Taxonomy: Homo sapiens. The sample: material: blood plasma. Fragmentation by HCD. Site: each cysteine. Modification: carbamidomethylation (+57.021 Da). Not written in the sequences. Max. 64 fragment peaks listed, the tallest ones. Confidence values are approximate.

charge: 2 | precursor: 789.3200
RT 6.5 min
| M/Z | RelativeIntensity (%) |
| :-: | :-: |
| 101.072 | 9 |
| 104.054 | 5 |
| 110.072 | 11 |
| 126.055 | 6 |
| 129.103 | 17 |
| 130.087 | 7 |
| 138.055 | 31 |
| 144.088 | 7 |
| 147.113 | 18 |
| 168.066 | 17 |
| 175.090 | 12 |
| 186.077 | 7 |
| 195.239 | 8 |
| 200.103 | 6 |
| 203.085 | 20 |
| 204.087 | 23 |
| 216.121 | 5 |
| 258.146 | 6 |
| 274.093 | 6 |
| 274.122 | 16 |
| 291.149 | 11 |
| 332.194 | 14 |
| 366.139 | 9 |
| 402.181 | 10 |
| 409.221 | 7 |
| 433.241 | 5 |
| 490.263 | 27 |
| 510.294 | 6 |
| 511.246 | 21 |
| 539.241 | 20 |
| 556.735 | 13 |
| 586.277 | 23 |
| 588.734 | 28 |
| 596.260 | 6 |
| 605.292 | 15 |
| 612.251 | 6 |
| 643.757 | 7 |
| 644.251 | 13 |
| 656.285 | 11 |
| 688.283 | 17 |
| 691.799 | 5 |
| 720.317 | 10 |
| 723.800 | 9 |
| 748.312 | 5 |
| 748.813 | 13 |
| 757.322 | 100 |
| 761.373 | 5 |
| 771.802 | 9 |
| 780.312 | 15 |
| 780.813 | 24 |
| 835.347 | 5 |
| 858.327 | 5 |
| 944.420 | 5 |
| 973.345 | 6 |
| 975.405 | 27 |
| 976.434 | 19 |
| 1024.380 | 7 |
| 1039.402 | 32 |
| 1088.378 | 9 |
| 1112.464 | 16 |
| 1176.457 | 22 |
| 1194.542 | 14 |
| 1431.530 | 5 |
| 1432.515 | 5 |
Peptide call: MAAQHGM[Oxidation]DDDGTGQK - 0.99
Modified residues: oxidation on M7; Formula: C60H96N20O26S2; Bond coverage: 13 of 14; Observed mass: 1576.625 Da; Stretches of unproven order: G13-Q14
Peak identities:
757.322	p-64^2
1039.402	y10
588.734	y11^2
975.405	y10-64
490.263	y5
780.813	p-17^2
1176.457	y11
511.246	a5
539.241	b5
203.085	b2
147.113	y1
129.103	y1-18
688.283	y13^2
1112.464	y11-64
274.122	b3
605.292	y6
780.312	p-18^2
332.194	y3
644.251	y12-17^2
556.735	y11-64^2
175.090	a2
656.285	y13-64^2
110.072	imm H
402.181	b4
720.317	y7
101.072	imm Q
723.800	y14^2
1088.378	b10
1024.380	b10-64
130.087	y1-17
643.757	y12-18^2
596.260	b6
258.146	y2-17
973.345	b9
200.103	int. AQ
835.347	y8
104.054	imm M
433.241	y4
858.327	b8
1431.530	b14
691.799	y14-64^2